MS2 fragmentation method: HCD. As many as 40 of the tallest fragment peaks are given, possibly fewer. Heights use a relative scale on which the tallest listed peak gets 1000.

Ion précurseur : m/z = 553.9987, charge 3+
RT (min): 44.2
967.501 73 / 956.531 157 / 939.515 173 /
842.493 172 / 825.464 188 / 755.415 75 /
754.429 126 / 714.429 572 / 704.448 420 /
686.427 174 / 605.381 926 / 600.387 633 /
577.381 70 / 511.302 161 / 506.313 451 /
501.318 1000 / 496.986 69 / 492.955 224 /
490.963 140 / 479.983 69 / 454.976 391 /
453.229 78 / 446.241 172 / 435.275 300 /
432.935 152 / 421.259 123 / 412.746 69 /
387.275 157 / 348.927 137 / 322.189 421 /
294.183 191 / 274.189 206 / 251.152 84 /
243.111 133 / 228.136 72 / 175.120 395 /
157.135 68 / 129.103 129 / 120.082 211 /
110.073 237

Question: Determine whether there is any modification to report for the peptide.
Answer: No, nothing to report.

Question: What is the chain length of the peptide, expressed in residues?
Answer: The peptide has 15 residues.

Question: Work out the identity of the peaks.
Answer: 110.07 = Imm-H, 157.14 = a2, 175.12 = y1, 228.14 = internal NL, 243.11 = internal NQ, 251.15 = internal LH, 274.19 = y2, 322.19 = b3, 387.28 = y3, 421.26 = internal HIAV, 435.28 = b4, 501.32 = y4, 506.31 = b5, 577.38 = a6, 600.39 = y5, 605.38 = b6, 704.45 = b7, 714.43 = y6, 825.46 = y7-NH3, 842.49 = y7, 939.52 = y8-NH3, 956.53 = y8

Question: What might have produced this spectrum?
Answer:
1) ALHIAVVNQNVNLVR [0.99]

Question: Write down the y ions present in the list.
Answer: y1, y2, y3, y4, y5, y6, y7 and y8.

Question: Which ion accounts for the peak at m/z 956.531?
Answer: The m/z 956.531 peak is y8, meaning the last 8 residues (NQNVNLVR), charge 1+.

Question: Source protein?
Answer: Transient receptor potential cation channel subfamily V member 5 (TRPV5, Q9NQA5), residues 120 to 134.

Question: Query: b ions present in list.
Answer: b3, b4, b5, b6 and b7.